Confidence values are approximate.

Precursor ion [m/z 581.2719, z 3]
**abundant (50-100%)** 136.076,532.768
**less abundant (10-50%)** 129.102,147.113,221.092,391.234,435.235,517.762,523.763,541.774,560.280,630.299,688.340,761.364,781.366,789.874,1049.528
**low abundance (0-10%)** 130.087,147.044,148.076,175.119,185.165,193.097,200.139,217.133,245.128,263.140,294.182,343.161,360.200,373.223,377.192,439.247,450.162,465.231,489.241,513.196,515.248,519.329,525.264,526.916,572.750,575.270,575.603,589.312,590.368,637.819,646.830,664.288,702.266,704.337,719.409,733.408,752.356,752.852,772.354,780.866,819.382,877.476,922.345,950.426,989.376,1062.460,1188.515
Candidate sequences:
  YGNDDKGDGTEAKPFK, 0.99
Calculated monoisotopic mass: 1740.7955 Da | Precursor error: -0.9 ppm | Share of listed intensity explained: 59% | Backbone bonds with an ion: 14 of 15 | Organism: Nezara viridula | Measured neutral mass: 1740.794 Da | Order taken from the database: G7-D8
Peaks accounted for: {"y1": 147.113, "y2": 294.182, "y3": 391.234, "y4": 519.329, "y5": 590.368, "y6": 719.409, "y8": 877.476, "y8(2+)": 439.247, "y10": 1049.528, "y10(2+)": 525.264, "y11(2+)": 589.312, "y12(2+)": 646.830, "y13(2+)": 704.337, "y14(2+)": 761.364, "y15(2+)": 789.874, "y15(3+)": 526.916, "b2": 221.092, "b4": 450.162, "b9": 922.345, "y1-18": 129.102, "y1-17": 130.087, "y3-18": 373.223, "y12-18(2+)": 637.819, "y14-18(2+)": 752.356, "y14-17(2+)": 752.852, "y15-18(2+)": 780.866, "y15-17(2+)": 781.366, "a2": 193.097, "precursor-18(3+)": 575.270, "precursor-17(3+)": 575.603, "internal-AK": 200.139, "internal-PF-28": 217.133, "internal-PF": 245.128, "Imm-Y": 136.076}

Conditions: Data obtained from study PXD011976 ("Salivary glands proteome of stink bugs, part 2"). The sample was obtained from Nezara viridula. Salivary glands from four mature females dissected, crushed and sonicated in extraction buffer; reduced, alkylated, cleaned up with a 2D Clean-Up Kit, digested in solution with trypsin; LC-MS/MS on Q Exactive Plus, positive ion mode. Enzymatic digestion was performed using trypsin. The peptides were measured on Q Exactive Plus.